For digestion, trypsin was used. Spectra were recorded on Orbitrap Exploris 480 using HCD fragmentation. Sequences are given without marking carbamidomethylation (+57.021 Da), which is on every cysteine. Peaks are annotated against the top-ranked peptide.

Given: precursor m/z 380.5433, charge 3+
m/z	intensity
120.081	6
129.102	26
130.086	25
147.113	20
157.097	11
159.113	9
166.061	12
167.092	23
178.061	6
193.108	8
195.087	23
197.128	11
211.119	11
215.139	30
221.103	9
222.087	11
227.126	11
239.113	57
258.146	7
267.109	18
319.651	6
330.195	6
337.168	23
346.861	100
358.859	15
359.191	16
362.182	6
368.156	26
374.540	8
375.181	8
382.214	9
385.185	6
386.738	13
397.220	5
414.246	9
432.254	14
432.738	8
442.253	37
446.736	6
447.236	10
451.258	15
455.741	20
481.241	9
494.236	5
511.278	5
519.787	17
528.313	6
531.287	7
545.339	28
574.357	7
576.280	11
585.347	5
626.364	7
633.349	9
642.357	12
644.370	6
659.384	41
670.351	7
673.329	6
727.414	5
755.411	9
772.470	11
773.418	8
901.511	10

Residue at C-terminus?
Residue: lysine (K).

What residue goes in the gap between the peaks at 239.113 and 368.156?
The interval measures 129.043 and matches glutamate (E), residue mass 129.043.

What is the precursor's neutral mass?
1138.608 Da, calculated as (m/z − 1.00728) × 3.

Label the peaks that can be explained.
147.113 → y1 +K
432.254 → y3 +RE
545.339 → y4 +L
659.384 → y5 +N
330.195 → y5^2+
772.470 → y6 +I
386.738 → y6^2+
901.511 → y7 +E
451.258 → y7^2+
519.787 → y8^2+ +H
346.861 → y8^3+
239.113 → b2 +TH
368.156 → b3 +E
481.241 → b4 +I
432.738 → b7^2+ +NLR
129.102 → y1-H2O
130.086 → y1-NH3
258.146 → y2-H2O
414.246 → y3-H2O
528.313 → y4-NH3
642.357 → y5-NH3
442.253 → y7-H2O^2+
511.278 → y8-NH3^2+
221.103 → b2-H2O
211.119 → a2
374.540 → p-H2O^3+
267.109 → int(HE)
494.236 → int(HEIN)

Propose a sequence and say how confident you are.
THEINLREK (confident)